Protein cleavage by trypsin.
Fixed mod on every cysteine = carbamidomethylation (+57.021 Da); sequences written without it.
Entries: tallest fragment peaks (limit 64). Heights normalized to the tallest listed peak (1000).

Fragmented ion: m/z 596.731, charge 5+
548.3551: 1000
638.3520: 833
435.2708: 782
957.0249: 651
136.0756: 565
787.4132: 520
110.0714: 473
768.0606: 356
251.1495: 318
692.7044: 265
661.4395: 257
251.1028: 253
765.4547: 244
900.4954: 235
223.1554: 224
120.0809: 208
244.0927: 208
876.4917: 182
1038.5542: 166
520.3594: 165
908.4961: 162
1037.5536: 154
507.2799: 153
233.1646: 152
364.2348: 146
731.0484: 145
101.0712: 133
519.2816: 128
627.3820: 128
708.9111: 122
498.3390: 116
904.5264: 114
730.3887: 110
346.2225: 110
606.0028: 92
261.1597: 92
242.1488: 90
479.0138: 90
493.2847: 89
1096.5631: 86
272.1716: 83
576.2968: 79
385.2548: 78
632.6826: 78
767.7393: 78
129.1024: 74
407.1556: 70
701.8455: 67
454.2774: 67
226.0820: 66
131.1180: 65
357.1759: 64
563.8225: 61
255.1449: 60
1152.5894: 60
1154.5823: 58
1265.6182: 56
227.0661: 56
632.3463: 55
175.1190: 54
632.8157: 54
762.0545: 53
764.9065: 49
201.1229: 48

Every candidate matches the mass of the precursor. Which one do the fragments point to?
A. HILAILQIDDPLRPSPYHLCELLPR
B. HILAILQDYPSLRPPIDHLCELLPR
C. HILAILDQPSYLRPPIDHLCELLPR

B, peptide HILAILQDYPSLRPPIDHLCELLPR.

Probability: 99%
Ions assigned: 175.1190 = y1, 272.1716 = y2, 385.2548 = y3, 498.3390 = y4, 627.3820 = y5, 787.4132 = y6, 900.4954 = y7, 1037.5536 = y8, 519.2816 = y8^2+, 1152.5894 = y9, 730.3887 = y12^2+, 908.4961 = y15^2+, 606.0028 = y15^3+, 957.0249 = y16^2+, 638.3520 = y16^3+, 1038.5542 = y17^2+, 692.7044 = y17^3+, 731.0484 = y18^3+, 251.1495 = b2, 364.2348 = b3, 435.2708 = b4, 548.3551 = b5, 661.4395 = b6, 904.5264 = b8, 255.1449 = y2-17, 346.2225 = b3-18, 223.1554 = a2, 520.3594 = a5, 201.1229 = internal SL, 242.1488 = internal LQ, 244.0927 = internal QD, 357.1759 = internal LQD, 407.1556 = internal QDY, 454.2774 = internal PSLR, 101.0712 = imm(Q), 110.0714 = imm(H), 136.0756 = imm(Y)